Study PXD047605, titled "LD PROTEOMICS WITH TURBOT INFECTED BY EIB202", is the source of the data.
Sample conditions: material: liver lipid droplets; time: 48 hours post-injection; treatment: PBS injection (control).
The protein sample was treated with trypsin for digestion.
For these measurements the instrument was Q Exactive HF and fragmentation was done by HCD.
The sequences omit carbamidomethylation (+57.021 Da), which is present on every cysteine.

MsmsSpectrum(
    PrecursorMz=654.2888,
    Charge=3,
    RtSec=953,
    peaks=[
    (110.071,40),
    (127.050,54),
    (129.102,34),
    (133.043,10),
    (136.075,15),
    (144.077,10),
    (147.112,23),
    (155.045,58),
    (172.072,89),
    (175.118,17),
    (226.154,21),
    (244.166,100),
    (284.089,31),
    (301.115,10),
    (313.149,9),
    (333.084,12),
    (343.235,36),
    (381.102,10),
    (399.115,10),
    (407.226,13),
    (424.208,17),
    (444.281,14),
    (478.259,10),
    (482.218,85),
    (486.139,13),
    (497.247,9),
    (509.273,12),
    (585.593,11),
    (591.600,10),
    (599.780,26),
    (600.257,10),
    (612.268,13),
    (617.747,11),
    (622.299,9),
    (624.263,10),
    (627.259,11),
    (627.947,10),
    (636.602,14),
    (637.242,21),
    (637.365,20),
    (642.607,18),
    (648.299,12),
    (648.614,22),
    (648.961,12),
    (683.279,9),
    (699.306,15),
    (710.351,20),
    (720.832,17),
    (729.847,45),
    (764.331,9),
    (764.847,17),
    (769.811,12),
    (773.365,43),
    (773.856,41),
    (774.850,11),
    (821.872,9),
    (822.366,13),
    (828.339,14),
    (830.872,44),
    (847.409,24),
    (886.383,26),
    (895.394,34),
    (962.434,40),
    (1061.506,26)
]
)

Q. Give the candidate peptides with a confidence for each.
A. GNEDSPYHVN(+0.98)HTMAYPK (very strong)

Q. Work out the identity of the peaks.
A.
- 244.166: y2
- 172.072: b2
- 155.045: b2-NH3
- 729.847: y12++
- 830.872: y14++
- 773.365: y13++
- 962.434: y8
- 110.071: imm H
- 895.394: y15++
- 129.102: y1-H2O
- 284.089: b3-NH3
- 886.383: y15-H2O++
- 1061.506: y9
- 599.780: y10++
- 847.409: y7
- 147.112: y1
- 648.614: parent-NH3+++
- 226.154: y2-H2O
- 710.351: y6
- 764.847: y13-NH3++
- 424.208: y7++
- 720.832: y12-H2O++
- 136.075: imm Y
- 407.226: y3
- 486.139: b5-NH3
- 822.366: y14-NH3++
- 617.747: b11-NH3++
- 301.115: b3
- 144.077: a2
- 478.259: y4
- 399.115: b4-NH3
- 821.872: y14-H2O++
- 497.247: PYHV internal